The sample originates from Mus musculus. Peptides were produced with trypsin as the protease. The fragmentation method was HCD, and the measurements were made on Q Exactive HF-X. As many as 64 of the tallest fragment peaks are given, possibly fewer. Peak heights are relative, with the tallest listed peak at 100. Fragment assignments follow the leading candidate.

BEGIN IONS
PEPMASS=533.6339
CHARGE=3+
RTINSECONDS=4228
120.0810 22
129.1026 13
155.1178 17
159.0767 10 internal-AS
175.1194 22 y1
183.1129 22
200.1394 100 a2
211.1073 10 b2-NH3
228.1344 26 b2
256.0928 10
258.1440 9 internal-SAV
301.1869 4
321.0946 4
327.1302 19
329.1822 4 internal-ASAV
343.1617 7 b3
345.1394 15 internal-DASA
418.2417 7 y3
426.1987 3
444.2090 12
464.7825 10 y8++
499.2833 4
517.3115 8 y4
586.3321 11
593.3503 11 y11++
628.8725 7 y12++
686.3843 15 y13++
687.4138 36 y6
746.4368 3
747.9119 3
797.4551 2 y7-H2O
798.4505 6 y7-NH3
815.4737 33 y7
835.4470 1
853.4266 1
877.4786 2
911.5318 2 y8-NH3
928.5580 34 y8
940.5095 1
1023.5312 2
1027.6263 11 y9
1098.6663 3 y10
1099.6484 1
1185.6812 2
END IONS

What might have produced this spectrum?
NLDASAVIQGLVKDR
ID confidence: near certain
Other contenders: none

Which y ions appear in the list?
y1, y3, y4, y6, y7, y8, y9, y10, y11, y12 and y13.

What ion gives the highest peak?
The peak at m/z 200.1394 is the ion a2, which here means the first 2 residues (NL), charge 1+, minus CO.